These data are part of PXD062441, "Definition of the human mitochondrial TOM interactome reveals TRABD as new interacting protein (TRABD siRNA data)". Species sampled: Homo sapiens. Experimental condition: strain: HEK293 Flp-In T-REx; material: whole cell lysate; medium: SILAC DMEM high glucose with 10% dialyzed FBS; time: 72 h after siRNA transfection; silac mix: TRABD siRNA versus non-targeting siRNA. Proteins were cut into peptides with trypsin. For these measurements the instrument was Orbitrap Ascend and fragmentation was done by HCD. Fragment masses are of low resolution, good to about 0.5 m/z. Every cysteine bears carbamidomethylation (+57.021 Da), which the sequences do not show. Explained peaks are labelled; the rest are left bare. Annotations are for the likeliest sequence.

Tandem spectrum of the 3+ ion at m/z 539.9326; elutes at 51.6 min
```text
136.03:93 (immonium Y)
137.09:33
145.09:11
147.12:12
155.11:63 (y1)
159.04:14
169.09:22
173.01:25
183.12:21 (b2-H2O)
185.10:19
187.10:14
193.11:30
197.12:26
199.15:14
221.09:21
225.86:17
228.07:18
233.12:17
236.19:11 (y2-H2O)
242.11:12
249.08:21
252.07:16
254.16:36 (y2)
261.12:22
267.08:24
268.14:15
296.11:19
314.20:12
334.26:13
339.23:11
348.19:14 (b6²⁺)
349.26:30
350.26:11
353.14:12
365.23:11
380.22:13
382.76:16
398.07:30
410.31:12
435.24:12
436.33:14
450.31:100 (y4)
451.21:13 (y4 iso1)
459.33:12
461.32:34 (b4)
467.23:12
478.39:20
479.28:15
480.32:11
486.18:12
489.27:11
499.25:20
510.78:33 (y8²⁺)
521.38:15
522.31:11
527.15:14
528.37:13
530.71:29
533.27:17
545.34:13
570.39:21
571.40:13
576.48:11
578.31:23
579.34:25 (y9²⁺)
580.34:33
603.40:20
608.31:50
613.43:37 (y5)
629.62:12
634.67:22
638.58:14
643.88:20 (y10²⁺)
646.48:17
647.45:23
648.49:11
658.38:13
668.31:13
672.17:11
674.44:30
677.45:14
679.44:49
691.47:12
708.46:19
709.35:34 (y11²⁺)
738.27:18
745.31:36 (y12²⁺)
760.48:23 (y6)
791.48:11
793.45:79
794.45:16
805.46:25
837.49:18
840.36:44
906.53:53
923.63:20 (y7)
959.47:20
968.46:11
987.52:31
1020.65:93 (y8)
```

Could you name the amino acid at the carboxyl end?
Residue: lysine (K).

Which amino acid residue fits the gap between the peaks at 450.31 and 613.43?
The gap is 163.12, which matches tyrosine (Y), residue mass 163.06.

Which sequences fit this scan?
1. EAMEHPYFYPVVK(+8)	high

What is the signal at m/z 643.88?
That's y10²⁺ at m/z 643.88, in other words the last 10 residues (EHPYFYPVVK), charge 2+.